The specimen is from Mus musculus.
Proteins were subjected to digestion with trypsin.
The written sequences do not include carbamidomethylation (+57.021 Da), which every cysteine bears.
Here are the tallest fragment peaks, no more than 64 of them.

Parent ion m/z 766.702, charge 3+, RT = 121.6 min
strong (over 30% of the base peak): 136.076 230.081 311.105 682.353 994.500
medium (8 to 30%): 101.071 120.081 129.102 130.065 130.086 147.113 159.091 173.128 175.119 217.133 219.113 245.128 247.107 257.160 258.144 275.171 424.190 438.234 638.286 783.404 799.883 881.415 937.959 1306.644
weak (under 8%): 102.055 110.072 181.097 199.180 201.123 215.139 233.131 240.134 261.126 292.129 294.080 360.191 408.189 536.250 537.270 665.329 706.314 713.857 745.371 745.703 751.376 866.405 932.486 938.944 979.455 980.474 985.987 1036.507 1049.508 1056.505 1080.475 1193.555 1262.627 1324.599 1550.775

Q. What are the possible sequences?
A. YM[Oxidation]LLYGDRVDSWTPFYQK
Estimated confidence: 99%

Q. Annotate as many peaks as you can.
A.
136.08 imm(Y)
311.11 b2
682.35 y5
994.50 y16(2+)
881.42 y14(2+)
424.19 b3
937.96 y15(2+)
129.10 y1-H2O
120.08 imm(F)
247.11 b2-CH4SO
438.23 y3
147.11 y1
258.14 y2-NH3
245.13 PF internal
275.17 y2
217.13 PF-CO internal
799.88 y13(2+)
130.09 y1-NH3
159.09 imm(W)
257.16 y2-H2O
783.40 y6
101.07 imm(Q)
292.13 YQ internal
745.70 p-CH4SO(3+) isotope
536.25 PFYQ internal
1056.51 y8
408.19 PFY internal
985.99 y16-NH3(2+)
261.13 M[Oxidation]L internal
713.86 y11(2+)
233.13 M[Oxidation]L-CO internal
665.33 y5-NH3
537.27 b4
745.37 p-CH4SO(3+)
360.19 b3-CH4SO

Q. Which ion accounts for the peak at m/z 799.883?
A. That peak, m/z 799.883, is y13(2+): the last 13 residues (GDRVDSWTPFYQK), charge 2+.

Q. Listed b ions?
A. b2, b3 and b4.

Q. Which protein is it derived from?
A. Contactin-associated protein 1 (Cntnap1, O54991), residues 101 to 118.

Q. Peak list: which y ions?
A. y1, y2, y3, y5, y6, y8, y11, y13, y14, y15 and y16.